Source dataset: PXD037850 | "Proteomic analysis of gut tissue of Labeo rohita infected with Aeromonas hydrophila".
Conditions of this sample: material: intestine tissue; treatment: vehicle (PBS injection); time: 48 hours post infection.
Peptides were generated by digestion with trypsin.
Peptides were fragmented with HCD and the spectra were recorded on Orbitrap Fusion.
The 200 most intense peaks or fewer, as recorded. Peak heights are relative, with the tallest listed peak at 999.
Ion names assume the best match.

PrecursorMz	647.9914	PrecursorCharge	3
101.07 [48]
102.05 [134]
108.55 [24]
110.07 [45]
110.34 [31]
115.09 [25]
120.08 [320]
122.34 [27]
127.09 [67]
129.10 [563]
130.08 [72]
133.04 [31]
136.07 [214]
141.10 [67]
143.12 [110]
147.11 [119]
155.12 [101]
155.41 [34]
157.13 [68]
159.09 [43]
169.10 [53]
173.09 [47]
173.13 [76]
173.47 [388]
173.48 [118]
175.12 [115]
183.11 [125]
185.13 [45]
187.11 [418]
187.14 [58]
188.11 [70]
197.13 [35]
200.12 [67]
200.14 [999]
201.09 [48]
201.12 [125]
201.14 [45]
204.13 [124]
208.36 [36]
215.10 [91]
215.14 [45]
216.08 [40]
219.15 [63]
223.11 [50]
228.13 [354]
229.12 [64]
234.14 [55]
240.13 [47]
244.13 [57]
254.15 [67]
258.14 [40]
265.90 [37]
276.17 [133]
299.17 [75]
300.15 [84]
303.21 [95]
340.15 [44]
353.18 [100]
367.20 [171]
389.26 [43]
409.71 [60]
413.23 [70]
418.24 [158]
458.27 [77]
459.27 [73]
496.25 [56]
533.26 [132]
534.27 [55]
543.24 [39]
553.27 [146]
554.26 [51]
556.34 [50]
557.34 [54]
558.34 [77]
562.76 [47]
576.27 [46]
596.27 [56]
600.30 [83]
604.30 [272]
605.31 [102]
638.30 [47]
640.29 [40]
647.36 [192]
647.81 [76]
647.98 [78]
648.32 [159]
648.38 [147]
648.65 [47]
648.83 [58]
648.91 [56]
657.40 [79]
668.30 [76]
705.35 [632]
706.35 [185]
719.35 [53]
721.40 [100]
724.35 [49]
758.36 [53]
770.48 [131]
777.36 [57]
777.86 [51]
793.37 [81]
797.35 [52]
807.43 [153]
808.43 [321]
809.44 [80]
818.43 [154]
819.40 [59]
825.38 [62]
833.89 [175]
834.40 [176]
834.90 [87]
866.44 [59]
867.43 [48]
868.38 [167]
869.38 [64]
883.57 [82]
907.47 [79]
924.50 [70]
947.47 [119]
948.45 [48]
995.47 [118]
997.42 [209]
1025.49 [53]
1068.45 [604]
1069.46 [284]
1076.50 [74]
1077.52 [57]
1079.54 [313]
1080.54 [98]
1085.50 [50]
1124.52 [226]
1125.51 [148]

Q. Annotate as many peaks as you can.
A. 147.11 = y1 +K, 303.21 = y2 +R, 418.24 = y3 +D, 533.26 = y4 +D, 604.30 = y5 +A, 705.35 = y6 +T, 353.18 = y6^2, 818.43 = y7 +I, 409.71 = y7^2, 947.47 = y8 +E, 1076.50 = y9 +E, 833.89 = y14^2, 276.17 = b2 +FK, 389.26 = b3 +L, 719.35 = b6 +NES, 866.44 = b7 +F, 995.47 = b8 +E, 1124.52 = b9 +E, 562.76 = b9^2, 129.10 = y1-H2O, 130.08 = y1-NH3, 825.38 = y14-NH3^2, 647.98 = p^3, 102.05 = E immonium, 120.08 = F immonium, 534.27 = y4 isotope, 605.31 = y5 isotope, 648.32 = p^3 isotope, 648.65 = p^3 2nd isotope, 706.35 = y6 isotope, 834.40 = y14^2 isotope, 834.90 = y14^2 2nd isotope, 1125.51 = b9 isotope

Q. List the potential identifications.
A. FKLNESFEEITADDRK (prob. 99%)

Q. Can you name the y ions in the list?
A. y1, y2, y3, y4, y5, y6, y7, y8, y9 and y14.

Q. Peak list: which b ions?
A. b2, b3, b6, b7, b8 and b9.

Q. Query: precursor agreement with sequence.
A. m/z calculated: 647.9899. Resulting error: +2.3 ppm.

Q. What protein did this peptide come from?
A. Myelin P2 protein (H4Q32_006041, A0ABQ8LRZ6), residues 66 to 81.